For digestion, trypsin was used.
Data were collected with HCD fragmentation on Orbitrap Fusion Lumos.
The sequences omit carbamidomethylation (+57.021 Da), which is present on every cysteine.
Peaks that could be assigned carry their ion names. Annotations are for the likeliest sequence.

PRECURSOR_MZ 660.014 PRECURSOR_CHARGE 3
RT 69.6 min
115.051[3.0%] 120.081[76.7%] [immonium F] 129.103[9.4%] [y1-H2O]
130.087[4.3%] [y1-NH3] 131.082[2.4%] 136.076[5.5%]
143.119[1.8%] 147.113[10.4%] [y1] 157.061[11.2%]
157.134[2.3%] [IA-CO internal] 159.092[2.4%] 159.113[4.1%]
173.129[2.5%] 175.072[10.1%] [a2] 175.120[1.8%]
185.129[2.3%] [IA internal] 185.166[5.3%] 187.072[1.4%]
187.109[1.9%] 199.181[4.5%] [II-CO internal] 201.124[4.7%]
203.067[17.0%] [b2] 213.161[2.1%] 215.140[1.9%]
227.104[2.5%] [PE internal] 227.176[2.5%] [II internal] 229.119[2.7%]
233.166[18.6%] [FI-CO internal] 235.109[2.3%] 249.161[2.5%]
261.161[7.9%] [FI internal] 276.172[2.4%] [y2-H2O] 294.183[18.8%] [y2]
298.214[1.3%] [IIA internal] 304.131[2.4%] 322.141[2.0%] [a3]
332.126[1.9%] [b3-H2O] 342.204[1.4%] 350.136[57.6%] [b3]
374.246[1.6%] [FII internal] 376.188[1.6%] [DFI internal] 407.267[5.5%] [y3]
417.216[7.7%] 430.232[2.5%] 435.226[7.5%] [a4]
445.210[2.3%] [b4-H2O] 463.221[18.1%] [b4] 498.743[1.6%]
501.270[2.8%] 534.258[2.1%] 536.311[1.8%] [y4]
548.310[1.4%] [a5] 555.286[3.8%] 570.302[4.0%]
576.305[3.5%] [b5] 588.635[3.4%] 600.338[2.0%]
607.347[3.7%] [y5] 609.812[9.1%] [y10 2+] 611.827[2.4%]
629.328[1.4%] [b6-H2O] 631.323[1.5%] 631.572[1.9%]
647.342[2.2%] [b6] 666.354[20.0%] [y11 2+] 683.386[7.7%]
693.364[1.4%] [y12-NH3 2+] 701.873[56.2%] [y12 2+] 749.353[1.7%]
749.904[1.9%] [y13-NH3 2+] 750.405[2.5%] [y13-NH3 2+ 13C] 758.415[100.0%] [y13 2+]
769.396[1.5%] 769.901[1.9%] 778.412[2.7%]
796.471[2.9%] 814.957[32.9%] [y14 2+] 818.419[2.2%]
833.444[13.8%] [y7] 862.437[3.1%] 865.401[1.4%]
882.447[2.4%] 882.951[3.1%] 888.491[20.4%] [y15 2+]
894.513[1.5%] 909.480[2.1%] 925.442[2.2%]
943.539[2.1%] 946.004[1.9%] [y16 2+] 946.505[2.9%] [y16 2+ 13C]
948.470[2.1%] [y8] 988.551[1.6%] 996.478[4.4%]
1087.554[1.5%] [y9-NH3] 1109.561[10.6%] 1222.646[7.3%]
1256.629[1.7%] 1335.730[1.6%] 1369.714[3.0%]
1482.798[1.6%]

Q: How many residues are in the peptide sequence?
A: It has 17 residues.

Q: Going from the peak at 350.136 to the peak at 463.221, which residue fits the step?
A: The match is leucine or isoleucine (L/I): gap 113.085, residue mass 113.084.

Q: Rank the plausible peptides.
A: SDFIIAINRDPEAEIFK
Reliability: 0.99
Other contenders: none close

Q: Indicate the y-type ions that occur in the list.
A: y1, y2, y3, y4, y5, y7, y8, y10, y11, y12, y13, y14, y15 and y16.

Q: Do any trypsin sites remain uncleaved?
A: The chain stayed uncut after R9, which makes 1.

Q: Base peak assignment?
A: That's y13 2+ at m/z 758.415, in other words the last 13 residues (IAINRDPEAEIFK), charge 2+.